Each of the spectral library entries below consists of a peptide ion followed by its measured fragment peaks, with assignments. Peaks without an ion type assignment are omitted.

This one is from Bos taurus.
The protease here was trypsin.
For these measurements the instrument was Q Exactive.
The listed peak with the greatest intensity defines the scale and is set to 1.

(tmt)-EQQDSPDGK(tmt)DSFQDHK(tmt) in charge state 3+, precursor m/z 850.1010
1029.467 / 0.35 "b7",
1018.487 / 0.36 "b14++",
990.519 / 0.16 "y6",
909.967 / 0.25 "y12++",
844.428 / 0.24 "precursor-NH3+++",
844.105 / 0.18 "precursor-H2O+++",
817.385 / 0.13 "b5",
779.885 / 0.23 "b10++",
760.417 / 0.50 "y9++",
730.357 / 0.61 "b4",
513.334 / 0.81 "y2",
487.269 / 0.10 "b2",
376.276 / 0.34 "y1",
359.212 / 0.27 "b1",
331.218 / 0.15 "a1",
230.170 / 1.00 "intact tag",
110.072 / 0.18 "imm. H"
Reliability: 99%

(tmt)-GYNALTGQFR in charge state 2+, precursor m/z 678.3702
1034.548 / 0.12 "b8",
906.486 / 0.20 "b7",
849.467 / 0.13 "b6",
792.437 / 0.10 "y7",
748.420 / 0.32 "b5",
720.427 / 0.09 "a5",
669.859 / 0.14 "precursor-NH3++",
635.336 / 0.53 "b4",
608.320 / 0.11 "y5",
607.341 / 0.15 "a4",
564.298 / 0.31 "b3",
450.256 / 0.15 "b2",
422.261 / 0.13 "a2",
305.161 / 0.24 "y2-NH3",
287.192 / 0.22 "b1",
287.136 / 0.09 "internal-TGQ",
259.197 / 0.10 "a1",
230.171 / 1.00 "intact tag",
186.088 / 0.12 "internal-NA",
175.119 / 0.65 "y1",
158.093 / 0.31 "y1-NH3",
136.076 / 0.17 "imm. Y",
120.081 / 0.49 "imm. F",
112.088 / 0.13 "imm. R-NH3",
101.072 / 0.16 "imm. Q"
Reliability: 99%

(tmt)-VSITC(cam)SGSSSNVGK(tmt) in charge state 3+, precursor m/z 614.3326
1021.518 / 0.06 "b8",
934.485 / 0.10 "b7",
877.463 / 0.07 "b6",
820.472 / 0.04 "y6",
790.433 / 0.12 "b5",
762.438 / 0.04 "a5",
733.440 / 0.08 "y5",
716.414 / 0.04 "y5-NH3",
646.408 / 0.12 "y4",
630.402 / 0.25 "b4",
629.385 / 0.05 "y4-NH3",
612.392 / 0.10 "b4-H2O",
532.365 / 0.22 "y3",
529.354 / 0.28 "b3",
501.359 / 0.06 "a3",
433.297 / 1.00 "y2",
416.270 / 0.19 "b2",
376.275 / 0.15 "y1",
329.238 / 0.10 "b1",
301.243 / 0.06 "a1",
230.170 / 0.33 "intact tag",
202.082 / 0.07 "internal-SN",
175.071 / 0.04 "internal-SS",
157.061 / 0.12 "internal-SS-H2O",
145.061 / 0.06 "internal-SG",
133.043 / 0.21 "imm. C(cam)"
Reliability: 99%